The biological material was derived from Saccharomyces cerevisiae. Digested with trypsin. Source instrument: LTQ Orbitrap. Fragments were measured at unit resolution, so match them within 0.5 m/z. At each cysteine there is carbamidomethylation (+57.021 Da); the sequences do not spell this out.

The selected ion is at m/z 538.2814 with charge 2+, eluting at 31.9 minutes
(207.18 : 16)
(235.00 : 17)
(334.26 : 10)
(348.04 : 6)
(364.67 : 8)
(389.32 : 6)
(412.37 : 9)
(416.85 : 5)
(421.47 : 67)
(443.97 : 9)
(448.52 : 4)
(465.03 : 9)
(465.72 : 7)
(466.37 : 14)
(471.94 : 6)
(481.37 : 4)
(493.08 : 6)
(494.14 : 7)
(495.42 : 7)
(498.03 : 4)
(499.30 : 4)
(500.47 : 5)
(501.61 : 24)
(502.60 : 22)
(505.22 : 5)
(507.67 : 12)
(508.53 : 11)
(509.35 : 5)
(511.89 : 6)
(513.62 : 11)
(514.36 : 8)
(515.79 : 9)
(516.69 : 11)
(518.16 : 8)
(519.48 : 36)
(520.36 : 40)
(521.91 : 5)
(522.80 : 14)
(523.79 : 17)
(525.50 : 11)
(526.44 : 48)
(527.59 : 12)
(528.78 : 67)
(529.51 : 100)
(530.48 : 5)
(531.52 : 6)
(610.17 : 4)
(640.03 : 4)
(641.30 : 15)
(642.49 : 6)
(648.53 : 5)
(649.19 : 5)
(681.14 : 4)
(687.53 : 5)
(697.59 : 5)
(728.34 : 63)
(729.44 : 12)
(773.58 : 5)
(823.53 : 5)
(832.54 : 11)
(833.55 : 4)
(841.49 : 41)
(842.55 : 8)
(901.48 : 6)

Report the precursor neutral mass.
Multiplying (m/z − 1.00728) by 2 gives a neutral mass of 1074.548 Da.

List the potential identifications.
AYLSDHTLR
Assignment confidence: secure

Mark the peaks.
[(389.32, "y3+"), (526.44, "y4+"), (641.30, "y5+"), (728.34, "y6+"), (364.67, "y6++"), (841.49, "y7+"), (421.47, "y7++"), (235.00, "b2+"), (348.04, "b3+"), (901.48, "b8+"), (823.53, "y7-H2O+"), (412.37, "y7-H2O++"), (207.18, "a2+"), (529.51, "precursor-H2O++"), (527.59, "y4+ isotope"), (642.49, "y5+ isotope"), (729.44, "y6+ isotope"), (842.55, "y7+ isotope")]